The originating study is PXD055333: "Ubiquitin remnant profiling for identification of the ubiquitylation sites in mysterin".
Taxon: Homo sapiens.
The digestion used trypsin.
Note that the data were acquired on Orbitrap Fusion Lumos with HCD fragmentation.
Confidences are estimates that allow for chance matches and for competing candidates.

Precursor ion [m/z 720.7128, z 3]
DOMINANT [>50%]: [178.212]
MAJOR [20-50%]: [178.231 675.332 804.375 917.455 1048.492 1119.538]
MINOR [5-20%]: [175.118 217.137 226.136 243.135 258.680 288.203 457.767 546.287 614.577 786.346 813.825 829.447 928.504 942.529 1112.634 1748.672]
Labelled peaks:
175.118,y1
243.135,EL internal
288.203,y2
546.287,y4
675.332,y5
804.375,y6
829.447,b7
917.455,y7
942.529,b8
1048.492,y8
1112.634,b10
1119.538,y9
Peptide matches: {"IGISK[GG]SELVAMLEEEELR": "99%"}
PTMs: a diglycine remnant of ubiquitin on K5
Molecular formula: C92H158N24O33S
Error: +1.0 ppm
Share of listed intensity explained: 55%
Cleavages seen: 10 of 17
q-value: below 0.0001
Species: Homo sapiens
Measured neutral mass: 2159.117 Da
Residues the ladder does not order: I1-E7